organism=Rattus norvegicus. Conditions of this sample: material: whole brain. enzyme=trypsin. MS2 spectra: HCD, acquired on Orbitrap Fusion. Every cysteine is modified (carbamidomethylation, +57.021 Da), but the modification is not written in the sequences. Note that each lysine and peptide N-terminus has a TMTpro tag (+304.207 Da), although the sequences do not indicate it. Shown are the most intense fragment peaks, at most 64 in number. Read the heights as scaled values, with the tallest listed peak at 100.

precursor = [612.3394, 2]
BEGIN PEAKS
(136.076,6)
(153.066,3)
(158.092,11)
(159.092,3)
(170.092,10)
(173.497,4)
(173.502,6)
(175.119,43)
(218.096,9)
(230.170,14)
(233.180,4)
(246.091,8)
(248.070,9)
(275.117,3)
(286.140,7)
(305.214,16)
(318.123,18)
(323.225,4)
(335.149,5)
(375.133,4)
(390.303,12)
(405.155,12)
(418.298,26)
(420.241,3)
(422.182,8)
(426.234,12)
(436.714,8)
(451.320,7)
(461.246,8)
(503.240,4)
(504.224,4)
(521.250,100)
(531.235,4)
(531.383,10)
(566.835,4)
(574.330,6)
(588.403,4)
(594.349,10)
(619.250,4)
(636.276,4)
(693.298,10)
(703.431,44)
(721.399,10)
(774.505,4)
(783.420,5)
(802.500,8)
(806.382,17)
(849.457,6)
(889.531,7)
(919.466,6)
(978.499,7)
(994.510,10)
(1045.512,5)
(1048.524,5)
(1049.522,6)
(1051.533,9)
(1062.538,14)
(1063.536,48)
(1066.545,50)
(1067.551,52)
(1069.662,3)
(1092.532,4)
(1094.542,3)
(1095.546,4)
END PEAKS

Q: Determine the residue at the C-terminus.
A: R = arginine.

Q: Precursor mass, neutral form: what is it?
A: The value is 1222.664 Da, the product of (m/z − 1.00728) and 2.

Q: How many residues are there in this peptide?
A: Number of residues: 8.

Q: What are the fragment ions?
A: 175.119 [y1], 335.149 [y2], 422.182 [y3], 521.250 [y4], 636.276 [y5], 693.298 [y6], 806.382 [y7], 418.298 [b1], 531.383 [b2], 588.403 [b3], 703.431 [b4], 802.500 [b5], 889.531 [b6], 158.092 [y1-NH3], 318.123 [y2-NH3], 405.155 [y3-NH3], 503.240 [y4-H2O], 504.224 [y4-NH3], 619.250 [y5-NH3], 390.303 [a1], 774.505 [a5], 248.070 [internal SC], 286.140 [internal LGD], 305.214 [whole tag]

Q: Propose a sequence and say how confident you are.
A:
#1 LLGDVSCR	0.99

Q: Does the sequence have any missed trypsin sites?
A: No missed sites.

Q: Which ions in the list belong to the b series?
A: b1, b2, b3, b4, b5 and b6.

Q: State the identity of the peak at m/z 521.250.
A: m/z 521.250, ion y4, the last 4 residues (VSCR), charge 1+.